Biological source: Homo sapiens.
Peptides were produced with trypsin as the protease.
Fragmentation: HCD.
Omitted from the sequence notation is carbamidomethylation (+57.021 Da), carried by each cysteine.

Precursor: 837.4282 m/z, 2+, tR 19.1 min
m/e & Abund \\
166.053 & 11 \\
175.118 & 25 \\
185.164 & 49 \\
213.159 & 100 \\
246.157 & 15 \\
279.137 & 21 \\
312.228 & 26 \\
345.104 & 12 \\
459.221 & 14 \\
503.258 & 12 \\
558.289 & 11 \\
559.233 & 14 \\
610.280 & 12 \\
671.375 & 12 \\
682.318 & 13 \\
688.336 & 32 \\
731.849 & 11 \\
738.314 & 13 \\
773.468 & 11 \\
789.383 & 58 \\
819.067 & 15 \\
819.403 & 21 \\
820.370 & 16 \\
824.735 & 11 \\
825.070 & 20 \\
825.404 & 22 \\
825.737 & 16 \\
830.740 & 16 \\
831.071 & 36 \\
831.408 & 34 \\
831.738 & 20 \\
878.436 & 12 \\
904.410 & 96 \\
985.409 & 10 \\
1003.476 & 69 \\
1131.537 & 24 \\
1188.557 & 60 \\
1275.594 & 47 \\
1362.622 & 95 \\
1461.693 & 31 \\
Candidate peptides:
1) VLVSSGQVDTGQQQ[+0.9840]AR, possible, 60%
2) VLVSSGQVDTGQQ[+0.9840]QAR, unlikely, 35%
Organism: Homo sapiens
What each peak is for the leading candidate: 175.12 [y(1)], 185.16 [a(2)], 213.16 [b(2)], 246.16 [y(2)], 312.23 [b(3)], 503.26 [y(4)], 671.38 [b(7)], 688.34 [y(6)], 789.38 [y(7)], 904.41 [y(8)], 1003.48 [y(9)], 1131.54 [y(10)], 1188.56 [y(11)], 1275.59 [y(12)], 1362.62 [y(13)], 1461.69 [y(14)]